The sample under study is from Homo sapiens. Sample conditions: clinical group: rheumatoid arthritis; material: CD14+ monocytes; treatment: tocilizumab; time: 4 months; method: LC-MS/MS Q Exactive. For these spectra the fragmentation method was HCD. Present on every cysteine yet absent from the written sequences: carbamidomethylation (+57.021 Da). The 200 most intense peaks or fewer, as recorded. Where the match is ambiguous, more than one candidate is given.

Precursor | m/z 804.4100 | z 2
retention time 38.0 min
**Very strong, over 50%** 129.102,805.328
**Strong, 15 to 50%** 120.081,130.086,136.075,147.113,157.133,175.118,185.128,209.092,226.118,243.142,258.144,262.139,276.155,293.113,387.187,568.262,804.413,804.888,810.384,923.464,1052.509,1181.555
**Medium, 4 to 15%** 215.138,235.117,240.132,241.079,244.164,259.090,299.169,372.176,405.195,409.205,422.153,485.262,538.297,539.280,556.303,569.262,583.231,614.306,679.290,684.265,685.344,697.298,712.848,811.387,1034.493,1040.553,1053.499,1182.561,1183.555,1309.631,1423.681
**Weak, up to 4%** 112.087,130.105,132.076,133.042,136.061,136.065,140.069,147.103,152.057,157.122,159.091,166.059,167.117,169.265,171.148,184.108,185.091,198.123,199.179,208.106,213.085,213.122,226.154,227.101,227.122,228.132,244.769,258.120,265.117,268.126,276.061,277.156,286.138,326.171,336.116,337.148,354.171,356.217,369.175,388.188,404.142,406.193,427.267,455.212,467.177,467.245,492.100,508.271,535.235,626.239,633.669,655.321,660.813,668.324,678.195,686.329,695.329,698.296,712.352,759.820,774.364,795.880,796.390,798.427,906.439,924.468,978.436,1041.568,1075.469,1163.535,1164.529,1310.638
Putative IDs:
1. ALNKEELLEYEEK, probability 99%
Modifications: none; Error: -2.2 ppm; Protein: Ubiquitin carboxyl-terminal hydrolase 5 (USP5, P45974); Protein positions: 496-508; Observed mass: 1606.805 Da
Interpreted peaks: 129.102 = y1-H2O | 157.133 = a2 | 136.075 = immonium Y | 147.113 = y1 | 258.144 = y2-H2O | 568.262 = y4 | 276.155 = y2 | 130.086 = y1-NH3 | 185.128 = b2 | 1181.555 = y9 | 387.187 = y3-H2O | 243.142 = int NK | 1052.509 = y8 | 923.464 = y7 | 810.384 = y6 | 293.113 = int EY | 1182.561 = y9 isotope | 697.298 = y5 | 259.090 = int EE | 405.195 = y3 | 372.176 = int EEL | 556.303 = b5 | 422.153 = int EYE | 1423.681 = y11 | 299.169 = b3 | 569.262 = y4 isotope | 241.079 = int EE-H2O | 1034.493 = y8-H2O | 1309.631 = y10 | 539.280 = b5-NH3 | 712.848 = y11^2+ isotope | 679.290 = y5-H2O | 1183.555 = y9 2nd isotope | 538.297 = b5-H2O | 685.344 = b6 | 1040.553 = b9 | 811.387 = y6 isotope | 228.132 = int LN | 798.427 = b7 | 1164.529 = y9-NH3 | 1163.535 = y9-H2O | 924.468 = y7 isotope | 698.296 = y5 isotope | 277.156 = y2 isotope | 388.188 = y3-H2O isotope | 265.117 = int EY-CO | 130.105 = y1-H2O isotope | 356.217 = int ELL | 655.321 = y10^2+ | 712.352 = y11^2+ | 795.880 = precursor-NH3^2+ | 1310.638 = y10 isotope | 668.324 = b6-NH3 | 406.193 = int LEY | 906.439 = y7-NH3 | 427.267 = b4 | 535.235 = int LEYE | 167.117 = b2-H2O | 404.142 = int EYE-H2O